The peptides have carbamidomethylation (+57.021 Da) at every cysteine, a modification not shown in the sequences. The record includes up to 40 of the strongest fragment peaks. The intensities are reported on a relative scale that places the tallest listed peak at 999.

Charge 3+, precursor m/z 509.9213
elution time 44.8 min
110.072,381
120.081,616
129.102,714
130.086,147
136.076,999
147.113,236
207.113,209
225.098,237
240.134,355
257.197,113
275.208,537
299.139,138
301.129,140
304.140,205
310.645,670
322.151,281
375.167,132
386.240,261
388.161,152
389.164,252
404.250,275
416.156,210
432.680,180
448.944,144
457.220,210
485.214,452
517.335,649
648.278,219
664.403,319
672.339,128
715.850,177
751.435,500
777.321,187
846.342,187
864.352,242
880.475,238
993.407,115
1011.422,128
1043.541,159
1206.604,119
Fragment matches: immonium H = 110.072, immonium F = 120.081, y1-H2O = 129.102, y1-NH3 = 130.086, immonium Y = 136.076, y1 = 147.113, internal-SH = 225.098, y2-H2O = 257.197, y2 = 275.208, internal-HY = 301.129, b3-H2O = 304.140, b3 = 322.151, y3-H2O = 386.240, internal-SHY = 388.161, b6 2+ = 389.164, y3 = 404.250, b7 2+ = 432.680, a4 = 457.220, b4 = 485.214, y4 = 517.335, b5 = 648.278, y5 = 664.403, y10 2+ = 672.339, y11 2+ = 715.850, y6 = 751.435, b6 = 777.321, b7-H2O = 846.342, b7 = 864.352, y7 = 880.475, b8-H2O = 993.407, b8 = 1011.422, y8 = 1043.541, y9 = 1206.604
Proposed peptides:
* PSHYYESFLEKK - 99%
Mods: none
Chemical formula: C72H102N16O21
Mass error: +1.0 ppm
Intensity explained: 84%
Backbone bonds with an ion: 11 of 11
Source protein: Signal-transducing adaptor protein 2 (STAP2, Q9UGK3)
Protein positions: 18-29
Species: Homo sapiens

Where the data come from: Taxon: Homo sapiens. The data were collected using HCD fragmentation.